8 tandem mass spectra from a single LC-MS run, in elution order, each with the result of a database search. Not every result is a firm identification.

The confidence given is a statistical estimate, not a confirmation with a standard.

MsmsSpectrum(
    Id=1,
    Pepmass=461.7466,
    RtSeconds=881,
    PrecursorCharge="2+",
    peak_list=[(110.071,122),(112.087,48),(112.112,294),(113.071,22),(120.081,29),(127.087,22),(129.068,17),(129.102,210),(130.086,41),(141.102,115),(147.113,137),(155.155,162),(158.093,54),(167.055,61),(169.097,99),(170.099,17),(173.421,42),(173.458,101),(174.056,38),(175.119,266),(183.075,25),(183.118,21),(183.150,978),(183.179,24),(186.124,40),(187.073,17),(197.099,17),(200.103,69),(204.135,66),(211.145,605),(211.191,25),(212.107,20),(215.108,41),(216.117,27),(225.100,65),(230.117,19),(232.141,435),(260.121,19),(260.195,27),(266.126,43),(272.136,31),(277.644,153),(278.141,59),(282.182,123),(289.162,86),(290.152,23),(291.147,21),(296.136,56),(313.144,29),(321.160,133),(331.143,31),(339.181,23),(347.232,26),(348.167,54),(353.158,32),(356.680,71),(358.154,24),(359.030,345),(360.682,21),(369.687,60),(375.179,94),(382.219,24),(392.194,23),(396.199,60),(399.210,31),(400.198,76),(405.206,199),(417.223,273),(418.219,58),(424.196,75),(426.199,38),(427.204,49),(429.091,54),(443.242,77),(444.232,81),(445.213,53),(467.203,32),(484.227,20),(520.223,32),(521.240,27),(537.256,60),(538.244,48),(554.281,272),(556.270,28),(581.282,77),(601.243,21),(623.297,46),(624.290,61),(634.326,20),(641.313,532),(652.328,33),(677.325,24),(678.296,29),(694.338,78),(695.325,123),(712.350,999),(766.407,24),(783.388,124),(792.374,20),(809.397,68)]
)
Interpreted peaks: imm(H) 110.071, imm(R-NH3) 112.087, a1 112.112, y1-NH3 158.093, y1 175.119, a2 183.150, b2 211.145, internal SH 225.100, internal HQ 266.126, y2-NH3 272.136, y4++ 277.644, b3 282.182, y2 289.162, internal ASH 296.136, y5++ 321.160, y6-NH3++ 348.167, internal SHQ 353.158, y6++ 356.680, y7++ 392.194, y3-H2O 399.210, y3-NH3 400.198, y3 417.223, internal ASHQ 424.196, internal SHQN 467.203, y4-NH3 537.256, y4 554.281, y5-H2O 623.297, y5-NH3 624.290, b6 634.326, y5 641.313, y6-H2O 694.338, y6-NH3 695.325, y6 712.350, y7 783.388
Possible peptides:
  (+26.02)-LAASHQNR, probability 85%
PTMs: an acetaldehyde adduct on the N-terminus | From protein: Oxidoreductase, NAD-binding domain protein (wlbA, D5RFG6) | Measured neutral mass: 921.479 Da | Order not fixed by the main ion series: none

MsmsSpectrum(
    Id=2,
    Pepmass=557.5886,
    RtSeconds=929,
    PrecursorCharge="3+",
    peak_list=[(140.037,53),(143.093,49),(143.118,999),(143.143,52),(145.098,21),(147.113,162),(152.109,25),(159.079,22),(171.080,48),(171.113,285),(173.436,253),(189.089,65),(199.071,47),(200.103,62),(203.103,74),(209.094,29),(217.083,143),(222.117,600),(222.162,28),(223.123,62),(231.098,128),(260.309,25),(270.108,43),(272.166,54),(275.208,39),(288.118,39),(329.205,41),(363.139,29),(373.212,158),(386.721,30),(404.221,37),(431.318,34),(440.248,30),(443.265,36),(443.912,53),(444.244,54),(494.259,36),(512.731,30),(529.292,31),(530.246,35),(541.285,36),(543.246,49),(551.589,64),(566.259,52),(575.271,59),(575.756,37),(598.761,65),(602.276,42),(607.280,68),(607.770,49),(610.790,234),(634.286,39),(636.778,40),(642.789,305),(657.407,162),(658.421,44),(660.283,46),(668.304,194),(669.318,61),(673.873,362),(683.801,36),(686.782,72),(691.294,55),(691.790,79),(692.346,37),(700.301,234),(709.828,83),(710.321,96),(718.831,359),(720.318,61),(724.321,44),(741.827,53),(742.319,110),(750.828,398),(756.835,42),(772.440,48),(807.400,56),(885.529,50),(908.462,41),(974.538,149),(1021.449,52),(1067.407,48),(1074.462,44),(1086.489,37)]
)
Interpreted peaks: a2 143.118, y1 147.113, b2 171.113, internal TDA-H2O 270.108, y2 275.208, internal TDA 288.118, y8++ 543.246, p-H2O+++ 551.589, y9-NH3++ 598.761, y10-CH4SO++ 610.790, y10++ 642.789, y11-CH4SO++ 668.304, y11-H2O++ 691.294, y11-NH3++ 691.790, y11++ 700.301, y12-CH4SO++ 718.831, y12-H2O++ 741.827, y12-NH3++ 742.319, y12++ 750.828
Possible peptides:
  GLTDAQM(+31.99)DDRM(+15.99)NKK, probability 90%
PTMs: dioxidation on M7 and oxidation on M11 | Formula: C64H111N21O27S2 | From protein: Acetate kinase (ackA, Q8RED7) | Measured neutral mass: 1669.744 Da | Order not fixed by the main ion series: G1-L2, A5-Q6, M7-N12

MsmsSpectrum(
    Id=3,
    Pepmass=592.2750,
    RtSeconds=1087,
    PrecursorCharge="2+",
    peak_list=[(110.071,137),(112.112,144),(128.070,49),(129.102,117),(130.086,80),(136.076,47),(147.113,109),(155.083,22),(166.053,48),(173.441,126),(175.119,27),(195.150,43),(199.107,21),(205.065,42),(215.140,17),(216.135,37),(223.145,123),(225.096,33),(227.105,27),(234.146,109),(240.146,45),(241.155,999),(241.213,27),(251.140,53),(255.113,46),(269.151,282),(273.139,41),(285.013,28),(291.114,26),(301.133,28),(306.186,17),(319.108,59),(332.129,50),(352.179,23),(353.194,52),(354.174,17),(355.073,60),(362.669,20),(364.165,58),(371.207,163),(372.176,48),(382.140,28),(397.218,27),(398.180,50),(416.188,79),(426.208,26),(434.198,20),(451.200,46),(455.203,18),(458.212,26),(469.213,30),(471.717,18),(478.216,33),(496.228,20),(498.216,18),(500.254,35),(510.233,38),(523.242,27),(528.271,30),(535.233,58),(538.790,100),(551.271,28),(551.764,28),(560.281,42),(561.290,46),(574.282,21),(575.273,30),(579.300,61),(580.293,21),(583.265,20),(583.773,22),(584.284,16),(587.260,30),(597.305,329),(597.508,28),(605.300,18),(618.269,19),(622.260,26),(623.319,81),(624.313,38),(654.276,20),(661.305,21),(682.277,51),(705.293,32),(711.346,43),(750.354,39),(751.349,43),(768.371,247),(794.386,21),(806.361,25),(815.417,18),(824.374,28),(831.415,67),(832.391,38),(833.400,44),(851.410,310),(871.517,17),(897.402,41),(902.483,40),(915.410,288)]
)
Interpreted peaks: imm(H) 110.071, a1 128.070, y1-H2O 129.102, y1-NH3 130.086, y1 147.113, internal M(+15.99)G 205.065, y2-H2O 216.135, internal PE 227.105, y2 234.146, a2 241.155, b2-H2O 251.140, b2 269.151, internal M(+15.99)GN 319.108, y3-H2O 353.194, y3-NH3 354.174, internal PEH 364.165, y3 371.207, b3-H2O 398.180, b3 416.188, y8-CH4SO++ 426.208, internal PEHS 451.200, b4-H2O 455.203, y8++ 458.212, y4 500.254, p-CH4SO++ 560.281, y5-H2O 579.300, p-H2O++ 583.265, p-NH3++ 583.773, b5 587.260, y5 597.305, y6 711.346, y7-H2O 750.354, y7-NH3 751.349, y7 768.371, y8-CH4SO 851.410, y8-H2O 897.402, y8 915.410
Possible peptides:
  (+26.02)-EIM(+15.99)GNPEHSK, probability 75%
Measured neutral mass: 1182.535 Da

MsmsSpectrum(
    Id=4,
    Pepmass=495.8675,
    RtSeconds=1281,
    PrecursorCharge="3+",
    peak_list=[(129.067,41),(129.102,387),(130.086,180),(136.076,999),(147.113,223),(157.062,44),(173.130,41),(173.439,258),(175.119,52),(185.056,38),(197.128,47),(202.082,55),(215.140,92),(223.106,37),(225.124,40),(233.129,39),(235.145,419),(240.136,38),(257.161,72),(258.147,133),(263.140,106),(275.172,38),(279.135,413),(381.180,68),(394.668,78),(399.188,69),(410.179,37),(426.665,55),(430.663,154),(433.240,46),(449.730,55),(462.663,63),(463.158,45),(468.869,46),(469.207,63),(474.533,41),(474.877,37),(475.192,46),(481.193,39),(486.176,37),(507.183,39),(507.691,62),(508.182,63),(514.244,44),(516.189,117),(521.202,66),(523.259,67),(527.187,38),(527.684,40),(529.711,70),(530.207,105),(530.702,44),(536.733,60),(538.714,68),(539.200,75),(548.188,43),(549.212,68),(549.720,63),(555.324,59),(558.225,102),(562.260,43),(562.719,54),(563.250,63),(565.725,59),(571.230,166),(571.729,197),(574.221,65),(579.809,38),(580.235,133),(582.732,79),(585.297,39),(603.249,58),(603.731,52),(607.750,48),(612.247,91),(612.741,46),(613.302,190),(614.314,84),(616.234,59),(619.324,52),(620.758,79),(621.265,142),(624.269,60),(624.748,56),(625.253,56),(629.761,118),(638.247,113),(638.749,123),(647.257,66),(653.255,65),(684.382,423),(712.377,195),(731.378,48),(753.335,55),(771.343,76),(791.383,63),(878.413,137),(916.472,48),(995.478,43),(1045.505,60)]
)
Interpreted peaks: y1-H2O 129.102, y1-NH3 130.086, imm(Y) 136.076, y1 147.113, a2 235.145, y2-H2O 257.161, y2-NH3 258.147, b2 263.140, y2 275.172, b3 410.179, y4 433.240, p-CH4SO+++ 474.533, y9-H2O++ 529.711, y9-NH3++ 530.207, y9++ 538.714, y11-NH3++ 653.255, b6-H2O 753.335, b6 771.343
Possible peptides:
  YVM(+15.99)PYTDETGQK + a calcium ion in place of two protons (+37.947 Da) (site open), probability 90%
From protein: SH3b domain-containing protein (HMPREF0397_0745, D5RC10) | Measured neutral mass: 1484.581 Da

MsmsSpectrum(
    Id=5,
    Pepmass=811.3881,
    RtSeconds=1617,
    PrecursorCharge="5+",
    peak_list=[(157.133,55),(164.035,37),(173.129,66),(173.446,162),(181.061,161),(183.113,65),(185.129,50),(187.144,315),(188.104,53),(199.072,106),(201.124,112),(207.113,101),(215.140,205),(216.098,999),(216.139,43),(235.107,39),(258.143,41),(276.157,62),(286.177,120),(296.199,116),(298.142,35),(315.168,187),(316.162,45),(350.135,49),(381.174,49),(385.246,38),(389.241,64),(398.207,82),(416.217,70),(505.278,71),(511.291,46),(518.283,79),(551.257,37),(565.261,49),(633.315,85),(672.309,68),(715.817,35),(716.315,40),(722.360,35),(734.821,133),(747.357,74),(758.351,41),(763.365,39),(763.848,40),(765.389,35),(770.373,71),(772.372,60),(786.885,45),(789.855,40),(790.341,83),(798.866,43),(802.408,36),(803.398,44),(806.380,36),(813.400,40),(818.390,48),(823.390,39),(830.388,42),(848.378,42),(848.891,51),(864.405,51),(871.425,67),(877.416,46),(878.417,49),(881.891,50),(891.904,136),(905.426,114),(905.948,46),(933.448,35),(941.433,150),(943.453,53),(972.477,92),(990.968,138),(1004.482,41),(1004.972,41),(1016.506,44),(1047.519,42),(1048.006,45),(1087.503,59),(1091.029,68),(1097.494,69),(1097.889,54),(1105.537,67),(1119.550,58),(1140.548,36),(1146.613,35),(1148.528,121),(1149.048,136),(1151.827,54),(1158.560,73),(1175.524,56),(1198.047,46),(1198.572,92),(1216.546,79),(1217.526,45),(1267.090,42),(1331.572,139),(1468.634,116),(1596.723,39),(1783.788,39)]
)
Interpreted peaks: internal LA-CO 157.133, internal VT-CO 173.129, internal VT-H2O 183.113, internal LA 185.129, internal TL-CO 187.144, a2 188.104, b2-NH3 199.072, internal VT 201.124, internal TL 215.140, b2 216.098, y2-H2O 258.143, y2 276.157, internal TLA 286.177, b3-NH3 298.142, b3 315.168, internal AYD 350.135, internal VTLA 385.246, y3 389.241, b4-H2O 398.207, b4 416.217, b5-H2O 511.291, y4 518.283, y5 633.315, y12++ 734.821, y6 770.373, y13-H2O++ 789.855, y13-NH3++ 790.341, y14++ 848.378, y7 871.425, b8 878.417, y15++ 891.904, y16++ 941.433, y8 972.477, y17++ 990.968, y18++ 1047.519, y9 1087.503, y19++ 1091.029, b31+++ 1140.548, y20++ 1148.528, y10 1216.546, y11 1331.572, y12 1468.634
Possible peptides:
  SQVTLAYDENGKVDHVDSIVVSVQHDEDTTHDEIEK via the M+1 peak, probability 95%
PTMs: none | Formula: C171H267N47O67 | From protein: S-adenosylmethionine synthase (metK, Q8RGE5) | Measured neutral mass: 4051.904 Da (M+1 peak) | Order not fixed by the main ion series: S1-Q2, L5-D8, E9-V16, V23-Q24, E35-K36

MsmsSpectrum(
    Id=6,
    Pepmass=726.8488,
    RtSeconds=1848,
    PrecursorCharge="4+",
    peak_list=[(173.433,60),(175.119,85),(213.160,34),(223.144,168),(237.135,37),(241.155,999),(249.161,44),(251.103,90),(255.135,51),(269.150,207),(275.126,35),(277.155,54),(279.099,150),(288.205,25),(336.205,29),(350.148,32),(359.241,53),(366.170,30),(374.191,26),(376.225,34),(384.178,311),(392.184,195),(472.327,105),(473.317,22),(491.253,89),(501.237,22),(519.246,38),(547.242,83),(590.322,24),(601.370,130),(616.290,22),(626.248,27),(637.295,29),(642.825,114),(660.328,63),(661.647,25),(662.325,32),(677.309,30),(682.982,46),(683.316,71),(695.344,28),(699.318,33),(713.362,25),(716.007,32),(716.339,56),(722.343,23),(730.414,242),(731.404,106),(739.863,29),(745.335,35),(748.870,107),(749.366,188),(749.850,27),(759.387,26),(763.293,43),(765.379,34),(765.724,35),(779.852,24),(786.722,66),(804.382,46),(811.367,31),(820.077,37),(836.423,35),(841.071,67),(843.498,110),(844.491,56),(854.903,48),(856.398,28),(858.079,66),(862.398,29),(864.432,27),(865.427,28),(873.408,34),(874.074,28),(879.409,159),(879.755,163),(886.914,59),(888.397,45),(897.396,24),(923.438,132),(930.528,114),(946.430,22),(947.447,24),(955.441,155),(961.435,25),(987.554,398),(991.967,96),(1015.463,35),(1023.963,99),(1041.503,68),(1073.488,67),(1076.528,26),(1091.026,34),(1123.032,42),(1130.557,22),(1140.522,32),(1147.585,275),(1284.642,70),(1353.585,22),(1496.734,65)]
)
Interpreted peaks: y1 175.119, internal LV 213.160, internal VH 237.135, a2 241.155, internal YL-CO 249.161, internal DY-CO 251.103, b2 269.150, internal HH 275.126, internal YL 277.155, internal DY 279.099, y2 288.205, internal VVH 336.205, internal PDH 350.148, y3 359.241, b3-H2O 366.170, internal YLV 376.225, b3 384.178, internal LDY 392.184, y4 472.327, internal DYLV 491.253, a4 519.246, b4 547.242, y5 601.370, y16+++ 637.295, y11++ 642.825, b5 660.328, y17+++ 682.982, y17+++ 13C 683.316, y18+++ 716.007, y18+++ 13C 716.339, p-H2O++++ 722.343, y6 730.414, a6 731.404, y13-H2O++ 739.863, y13++ 748.870, y13++ 13C 749.366, b6 759.387, y20+++ 786.722, y14-H2O++ 804.382, y21+++ 841.071, y7 843.498, y15-CH4SO++ 854.903, b14++ 879.409, y15++ 886.914, y16-CH4SO++ 923.438, y8 930.528, y16-H2O++ 946.430, y16++ 955.441, y9 987.554, y17-CH4SO++ 991.967, y17-NH3++ 1015.463, y17++ 1023.963, y18-CH4SO++ 1041.503, y18++ 1073.488, y19++ 1123.032, y10-NH3 1130.557, y10 1147.585, y11 1284.642, y13 1496.734
Possible peptides:
  (+26.02)-ELDYLVVHHM(+15.99)EPDHC(+57.02)GSIEELALR, probability 90%
PTMs: an acetaldehyde adduct on the N-terminus, oxidation on M10 and carbamidomethylation on C15 | From protein: Metallo-beta-lactamase domain protein (HMPREF0397_1186, D5RDA1) | Measured neutral mass: 2903.366 Da | Order not fixed by the main ion series: E1-L2, M10-E11, P12-D13

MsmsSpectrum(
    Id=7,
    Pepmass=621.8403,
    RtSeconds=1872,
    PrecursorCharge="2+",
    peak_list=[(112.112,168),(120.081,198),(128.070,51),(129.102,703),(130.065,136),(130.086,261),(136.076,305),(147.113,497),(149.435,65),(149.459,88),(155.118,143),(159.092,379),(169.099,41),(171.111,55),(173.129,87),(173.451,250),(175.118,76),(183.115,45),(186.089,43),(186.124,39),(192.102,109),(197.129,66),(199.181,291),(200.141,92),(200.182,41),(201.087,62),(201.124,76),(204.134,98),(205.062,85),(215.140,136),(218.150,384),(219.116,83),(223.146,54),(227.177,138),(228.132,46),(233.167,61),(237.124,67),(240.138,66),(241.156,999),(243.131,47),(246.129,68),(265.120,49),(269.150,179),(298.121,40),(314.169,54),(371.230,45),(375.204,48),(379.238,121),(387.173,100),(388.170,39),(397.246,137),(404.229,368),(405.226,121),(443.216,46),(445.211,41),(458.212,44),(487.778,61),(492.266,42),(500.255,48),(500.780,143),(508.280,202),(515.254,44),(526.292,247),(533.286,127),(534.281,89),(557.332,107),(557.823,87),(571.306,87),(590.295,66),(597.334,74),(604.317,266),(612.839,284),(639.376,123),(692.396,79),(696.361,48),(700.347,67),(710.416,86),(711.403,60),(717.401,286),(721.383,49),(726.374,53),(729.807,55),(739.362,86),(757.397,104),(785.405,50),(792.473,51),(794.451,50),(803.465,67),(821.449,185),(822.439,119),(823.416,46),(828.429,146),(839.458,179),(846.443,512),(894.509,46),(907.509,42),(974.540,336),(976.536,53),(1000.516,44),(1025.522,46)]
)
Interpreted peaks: a1 128.070, y1-H2O 129.102, y1-NH3 130.086, y1 147.113, imm(W) 159.092, y2-H2O 200.141, internal AE 201.087, y2-NH3 201.124, y2 218.150, a2 241.156, b2 269.150, internal LKE 371.230, b3-H2O 379.238, internal AEW 387.173, b3 397.246, y3 404.229, internal EIAE 443.216, y8++ 487.778, internal IAEW 500.255, b4-H2O 508.280, y4-H2O 515.254, b4 526.292, y4 533.286, y5 604.317, p-H2O++ 612.839, b5 639.376, b6-H2O 692.396, b6 710.416, y6 717.401, b7-H2O 821.449, b7-NH3 822.439, y7-H2O 828.429, b7 839.458, y7 846.443, y8 974.540, b8 1025.522
Possible peptides:
  (+26.02)-ELKEIAEWAK, probability 85%
PTMs: an acetaldehyde adduct on the N-terminus | From protein: N-acetyl sugar amidotransferase (HMPREF0397_1941, D5RFF6) | Measured neutral mass: 1241.666 Da | Order not fixed by the main ion series: E1-L2

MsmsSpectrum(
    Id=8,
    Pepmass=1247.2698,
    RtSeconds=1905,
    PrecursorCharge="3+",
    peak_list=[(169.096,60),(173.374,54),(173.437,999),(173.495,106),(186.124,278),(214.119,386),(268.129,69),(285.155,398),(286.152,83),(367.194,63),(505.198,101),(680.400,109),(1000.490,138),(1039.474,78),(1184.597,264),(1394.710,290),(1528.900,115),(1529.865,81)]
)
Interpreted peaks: a2 186.124, b2 214.119, b3-NH3 268.129, b3 285.155, b4-NH3 367.194, y5 680.400, y9 1184.597, y11 1394.710
Possible peptides:
  NVAVFDTAFHQTM(+15.99)KPEAFMYPLPYEDYKELK via the M+1 peak, probability 35%
  NVAVFDTAFHQTMKPEAFM(+15.99)YPLPYEDYKELK via the M+1 peak, probability 25%
The peaks do not settle the modification site.
Measured neutral mass: 3738.788 Da (M+1 peak)

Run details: The sample comes from Fusobacterium nucleatum subsp. nucleatum ATCC 23726. Proteins alkylated, acetone precipitated and trypsin digested; peptides desalted and analysed by nano LC-MS/MS on an Orbitrap Fusion with PicoView ion source. Sample conditions: strain: ATCC 23726. For digestion, trypsin was used. Peptides were fragmented with HCD and the spectra were recorded on Orbitrap Fusion.